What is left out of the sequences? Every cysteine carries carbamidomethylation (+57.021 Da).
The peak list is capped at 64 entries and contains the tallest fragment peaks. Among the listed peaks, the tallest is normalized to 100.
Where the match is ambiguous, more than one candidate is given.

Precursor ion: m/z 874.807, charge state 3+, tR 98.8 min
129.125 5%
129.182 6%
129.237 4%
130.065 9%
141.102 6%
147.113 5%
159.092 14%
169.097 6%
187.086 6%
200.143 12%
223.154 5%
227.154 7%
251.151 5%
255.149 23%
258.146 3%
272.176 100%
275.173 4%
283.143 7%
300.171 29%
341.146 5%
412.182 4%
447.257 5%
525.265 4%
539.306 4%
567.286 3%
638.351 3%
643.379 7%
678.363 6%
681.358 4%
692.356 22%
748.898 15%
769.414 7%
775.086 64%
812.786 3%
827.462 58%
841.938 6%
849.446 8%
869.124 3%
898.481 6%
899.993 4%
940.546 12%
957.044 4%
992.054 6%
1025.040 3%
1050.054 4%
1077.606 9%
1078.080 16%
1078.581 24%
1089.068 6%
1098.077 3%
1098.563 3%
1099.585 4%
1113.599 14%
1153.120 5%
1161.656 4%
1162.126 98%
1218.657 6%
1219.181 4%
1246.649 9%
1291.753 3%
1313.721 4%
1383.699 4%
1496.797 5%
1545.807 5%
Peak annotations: none
Likeliest peptide: no confident match
Precursor neutral mass: 2621.399 Da

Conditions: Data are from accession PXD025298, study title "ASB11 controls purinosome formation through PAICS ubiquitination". Sample source (organism): Homo sapiens. Conditions of this sample: material: kidney cells; treatment: proteasome inhibitor MG132; dose: 1 mM; time: 16 hours; medium: SILAC DMEM with 10% dialyzed fetal bovine serum; extract: K-ε-GG ubiquitin remnant peptide enrichment; method: SILAC (heavy Arg10/Lys6 vs light), Orbitrap Elite; silac mix: ASB11 overexpression (heavy) vs empty vector (light). Proteins were cut into peptides with trypsin. Fragmentation used: HCD.